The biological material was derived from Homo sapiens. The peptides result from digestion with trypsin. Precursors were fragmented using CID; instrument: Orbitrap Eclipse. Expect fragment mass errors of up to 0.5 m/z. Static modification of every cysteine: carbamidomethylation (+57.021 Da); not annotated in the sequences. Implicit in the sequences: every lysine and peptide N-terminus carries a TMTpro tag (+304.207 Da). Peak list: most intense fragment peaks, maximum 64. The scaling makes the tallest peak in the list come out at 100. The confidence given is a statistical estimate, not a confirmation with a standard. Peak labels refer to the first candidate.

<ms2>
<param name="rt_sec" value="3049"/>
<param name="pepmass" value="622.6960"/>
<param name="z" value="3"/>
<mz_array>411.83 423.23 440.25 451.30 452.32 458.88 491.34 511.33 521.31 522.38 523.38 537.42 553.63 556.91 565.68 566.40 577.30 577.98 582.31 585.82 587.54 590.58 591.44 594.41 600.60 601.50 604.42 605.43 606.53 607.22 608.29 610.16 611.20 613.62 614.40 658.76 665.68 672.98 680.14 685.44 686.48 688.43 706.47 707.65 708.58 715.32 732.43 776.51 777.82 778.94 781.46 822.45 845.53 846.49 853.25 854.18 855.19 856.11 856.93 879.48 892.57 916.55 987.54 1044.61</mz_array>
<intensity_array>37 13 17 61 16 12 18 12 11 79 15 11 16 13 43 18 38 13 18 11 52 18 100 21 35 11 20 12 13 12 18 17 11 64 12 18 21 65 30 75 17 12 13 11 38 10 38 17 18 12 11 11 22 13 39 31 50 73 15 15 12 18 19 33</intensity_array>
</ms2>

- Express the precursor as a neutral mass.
  Applying (m/z − 1.00728) × 3 yields 1865.066 Da.

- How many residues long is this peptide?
  Its length is 12 residues.

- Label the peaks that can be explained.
  451.30 = y1 +K | 522.38 = y2 +A | 685.44 = y3 +Y | 822.45 = y4 +H | 411.83 = y4++ | 879.48 = y5 +G | 511.33 = y7++ +AA | 688.43 = y10++ +QLI | 491.34 = b2 +AD | 732.43 = b4 +QL | 845.53 = b5 +I | 916.55 = b6 +A | 458.88 = b6++ | 987.54 = b7 +A | 1044.61 = b8 +G | 672.98 = b10++ +HY | 708.58 = b11++ +A | 591.44 = b9++ or a3 | 452.32 = y1 isotope | 523.38 = y2 isotope | 686.48 = y3 isotope | 846.49 = b5 isotope

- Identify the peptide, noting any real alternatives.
  ADQLIAAGHYAK
Confidence in the match: high, 99%